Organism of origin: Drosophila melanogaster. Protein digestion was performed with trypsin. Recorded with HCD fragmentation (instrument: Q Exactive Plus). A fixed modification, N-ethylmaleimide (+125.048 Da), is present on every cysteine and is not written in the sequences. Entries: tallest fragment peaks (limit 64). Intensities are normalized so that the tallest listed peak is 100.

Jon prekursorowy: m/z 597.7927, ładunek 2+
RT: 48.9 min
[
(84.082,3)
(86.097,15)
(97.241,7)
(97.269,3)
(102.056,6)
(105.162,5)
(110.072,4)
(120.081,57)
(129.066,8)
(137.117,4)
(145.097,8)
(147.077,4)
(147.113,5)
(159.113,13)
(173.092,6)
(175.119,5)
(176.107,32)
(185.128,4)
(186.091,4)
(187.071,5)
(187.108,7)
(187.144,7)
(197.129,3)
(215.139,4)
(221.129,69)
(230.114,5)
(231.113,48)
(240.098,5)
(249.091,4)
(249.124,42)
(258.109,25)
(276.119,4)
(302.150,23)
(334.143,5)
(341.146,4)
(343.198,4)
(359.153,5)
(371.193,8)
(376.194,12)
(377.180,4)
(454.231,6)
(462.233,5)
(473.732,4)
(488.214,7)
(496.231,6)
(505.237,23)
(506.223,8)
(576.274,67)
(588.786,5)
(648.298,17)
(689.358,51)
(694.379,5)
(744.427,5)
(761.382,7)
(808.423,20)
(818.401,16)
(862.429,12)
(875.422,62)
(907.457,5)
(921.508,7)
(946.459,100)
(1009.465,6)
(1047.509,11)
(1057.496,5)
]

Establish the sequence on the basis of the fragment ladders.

A neutral mass of 1193.571 Da follows from the precursor at m/z 597.7927 with charge 2+.

y ions, from the C-terminus, starting at water plus a proton (19.018):
y1 175.119: +156.101 = R
y3 376.194: +201.075 = possibly N + S (order not shown)
y4 505.237: +129.043 = E
y5 576.274: +71.037 = A
y6 689.358: +113.084 = L/I
y7 818.401: +129.043 = E
y8 875.422: +57.021 = G
y9 946.459: +71.037 = A
y10 1047.509: +101.050 = T
From the final y ion to the full peptide (MH+): 147.07 = F

b ladder from the N-terminus, baseline proton = 1.007:
b2 249.124: +248.117 = possibly F + T (order not shown)
b(n) 377.180: +128.056 = possibly Q, or A + G (order not shown)
b(n) 506.223: +129.043 = E

These steps get as far as FTAGELAE<201.075>R, leaving the gaps open. Any L could be I.

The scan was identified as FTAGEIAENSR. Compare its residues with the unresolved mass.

201.075 = NS (calculated 201.075)
Total: 1193.568 Da calculated, 1193.571 Da from the precursor.

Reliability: almost certain
Fragment ions: 946.459 y9; 221.129 a2; 576.274 y5; 875.422 y8; 120.081 imm(F); 689.358 y6; 231.113 b2-H2O; 249.124 b2; 258.109 int. AGE; 302.150 b3-H2O; 505.237 y4; 818.401 y7; 86.097 imm(L/I); 376.194 y3; 1047.509 y10; 371.193 int. AGEI; 145.097 int. TA-CO; 506.223 b5; 129.066 int. AG; 488.214 b5-H2O; 173.092 int. TA; 102.056 imm(E); 588.786 precursor-H2O(2+); 240.098 int. AGE-H2O; 175.119 y1; 359.153 int. TAGE; 187.071 int. GE; 230.114 int. TAG; 377.180 b4; 185.128 int. IA; 473.732 y9(2+)